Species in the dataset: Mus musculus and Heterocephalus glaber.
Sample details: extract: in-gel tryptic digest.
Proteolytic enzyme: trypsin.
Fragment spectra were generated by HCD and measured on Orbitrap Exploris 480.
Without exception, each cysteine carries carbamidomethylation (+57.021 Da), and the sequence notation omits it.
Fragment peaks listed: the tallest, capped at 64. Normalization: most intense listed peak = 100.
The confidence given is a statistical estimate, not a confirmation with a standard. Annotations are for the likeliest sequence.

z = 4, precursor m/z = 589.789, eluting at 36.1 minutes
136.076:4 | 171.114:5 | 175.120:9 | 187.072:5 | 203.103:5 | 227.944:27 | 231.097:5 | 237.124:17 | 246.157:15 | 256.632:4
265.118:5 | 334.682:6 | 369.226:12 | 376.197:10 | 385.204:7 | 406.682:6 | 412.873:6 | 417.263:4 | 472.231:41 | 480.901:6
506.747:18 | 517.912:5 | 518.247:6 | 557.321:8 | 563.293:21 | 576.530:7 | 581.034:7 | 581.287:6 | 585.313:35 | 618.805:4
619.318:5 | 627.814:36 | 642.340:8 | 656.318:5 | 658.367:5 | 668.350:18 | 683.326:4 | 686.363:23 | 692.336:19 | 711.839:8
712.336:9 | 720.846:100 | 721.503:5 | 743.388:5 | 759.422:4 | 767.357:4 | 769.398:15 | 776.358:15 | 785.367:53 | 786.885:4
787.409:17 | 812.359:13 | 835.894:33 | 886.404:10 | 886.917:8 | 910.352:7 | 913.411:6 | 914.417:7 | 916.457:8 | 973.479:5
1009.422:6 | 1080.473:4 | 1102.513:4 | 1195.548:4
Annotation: y1 (175.120) | y2 (246.157) | y4++ (256.632) | y6 (656.318) | y7 (785.367) | y9++ (506.747) | y10++ (563.293) | y11++ (627.814) | y12++ (692.336) | y13++ (720.846) | y13+++ (480.901) | y15++ (835.894) | y16++ (886.404) | b3 (472.231) | b4 (585.313) | b5 (686.363) | b6 (787.409) | b7 (916.457) | b8 (973.479) | b9 (1102.513) | y5-H2O (581.287) | y7-H2O (767.357) | y11-H2O++ (618.805) | y12-H2O++ (683.326) | y13-H2O++ (711.839) | y13-NH3++ (712.336) | y14-H2O++ (776.358) | b5-H2O (668.350) | b5-H2O++ (334.682) | b6-H2O (769.398) | b6-H2O++ (385.204) | b16-NH3++ (914.417) | a4 (557.321) | a5 (658.367) | internal EG (187.072) | internal TT (203.103) | internal TE (231.097)
Putative peptide: RWELTTEGEEIAREGSHEAR, probability 99%
Modified residues: none
Elemental formula: C98H154N32O36
Calculated monoisotopic mass: 2355.1203 Da
Matched intensity: 75%
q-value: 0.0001
Observed mass: 2355.127 Da
Stretches of unproven order: R1-E3, A12-R13, G15-S16, H17-E18